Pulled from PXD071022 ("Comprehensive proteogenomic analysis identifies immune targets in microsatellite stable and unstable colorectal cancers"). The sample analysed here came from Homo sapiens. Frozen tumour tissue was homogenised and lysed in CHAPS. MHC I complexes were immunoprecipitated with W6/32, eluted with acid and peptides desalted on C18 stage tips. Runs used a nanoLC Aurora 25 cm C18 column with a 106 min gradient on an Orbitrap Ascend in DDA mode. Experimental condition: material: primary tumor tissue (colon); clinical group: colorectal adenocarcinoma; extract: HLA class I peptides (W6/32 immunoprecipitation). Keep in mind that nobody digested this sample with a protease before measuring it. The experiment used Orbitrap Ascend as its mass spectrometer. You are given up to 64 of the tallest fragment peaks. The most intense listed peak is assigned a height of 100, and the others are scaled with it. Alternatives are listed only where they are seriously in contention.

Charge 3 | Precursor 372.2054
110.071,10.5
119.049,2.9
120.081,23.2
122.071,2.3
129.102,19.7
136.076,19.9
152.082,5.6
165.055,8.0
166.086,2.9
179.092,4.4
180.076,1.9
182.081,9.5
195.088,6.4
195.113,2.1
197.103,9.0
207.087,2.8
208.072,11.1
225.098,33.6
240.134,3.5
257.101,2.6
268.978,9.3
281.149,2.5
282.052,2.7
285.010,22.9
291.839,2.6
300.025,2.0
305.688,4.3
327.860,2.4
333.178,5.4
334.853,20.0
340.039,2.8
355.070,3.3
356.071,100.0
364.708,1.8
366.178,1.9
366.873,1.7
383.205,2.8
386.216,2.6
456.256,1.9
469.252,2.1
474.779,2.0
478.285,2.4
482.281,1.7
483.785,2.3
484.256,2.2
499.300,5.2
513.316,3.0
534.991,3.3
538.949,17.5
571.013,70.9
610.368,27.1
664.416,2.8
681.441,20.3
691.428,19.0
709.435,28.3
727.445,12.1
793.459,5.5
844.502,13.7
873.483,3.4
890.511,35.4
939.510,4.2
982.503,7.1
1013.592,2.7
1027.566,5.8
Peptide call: SHPERVKVY 99%
Theoretical neutral mass: 1113.5931 Da | Matched intensity: 30% | Protein's organism: Homo sapiens | Neutral mass: 1113.594 Da | Residues the ladder does not order: R5-K7
Marked peaks: 110.071 is imm H | 136.076 is imm Y | 182.081 is y1 | 197.103 is a2 | 207.087 is b2-H2O | 225.098 is b2 | 281.149 is y2 | 383.205 is internal PER | 513.316 is internal ERVK | 610.368 is internal PERVK | 664.416 is y5 | 709.435 is internal PERVKV | 793.459 is y6 | 873.483 is y7-NH3 | 890.511 is y7 | 1027.566 is y8